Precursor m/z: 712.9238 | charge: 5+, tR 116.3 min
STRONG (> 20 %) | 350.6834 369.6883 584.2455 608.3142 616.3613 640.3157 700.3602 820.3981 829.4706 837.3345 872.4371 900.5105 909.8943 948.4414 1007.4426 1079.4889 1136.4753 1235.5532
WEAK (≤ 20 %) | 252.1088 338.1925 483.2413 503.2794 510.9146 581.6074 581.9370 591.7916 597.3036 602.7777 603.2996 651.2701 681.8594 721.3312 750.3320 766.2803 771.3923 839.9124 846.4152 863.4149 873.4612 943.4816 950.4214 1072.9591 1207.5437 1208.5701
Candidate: DRTYDDALGEVPHSFDPDNHPAFPEYPM[Oxidation]RR
Probability correct: 0.90
Bonds covered: 12 of 29; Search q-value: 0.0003; Protein match: Iron transport multicopper oxidase FET3 (FET3, P38993); Species: Saccharomyces cerevisiae
Peak annotations:
  369.6883 y5++
  591.7916 y9++
  640.3157 y10++
  510.9146 y12+++
  581.6074 y14+++
  651.2701 b5
  837.3345 b7
  950.4214 b8
  1007.4426 b9
  1136.4753 b10
  1235.5532 b11
  909.8943 b16++
  1072.9591 b19++
  608.3142 y10-CH4SO++
  584.2455 int PHSFD
  581.9370 y14+++ isotope

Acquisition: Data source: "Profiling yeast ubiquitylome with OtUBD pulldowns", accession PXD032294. Sample source (organism): Saccharomyces cerevisiae. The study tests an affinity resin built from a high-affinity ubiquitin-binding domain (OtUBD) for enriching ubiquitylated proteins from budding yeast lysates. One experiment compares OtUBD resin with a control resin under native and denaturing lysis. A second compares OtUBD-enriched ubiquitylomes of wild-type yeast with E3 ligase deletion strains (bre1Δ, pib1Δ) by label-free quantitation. Sample details: material: whole cell lysate, affinity pulldown eluate; medium: YPD; time: mid-exponential phase. Cleavage enzyme: trypsin. Spectrometer: Q Exactive.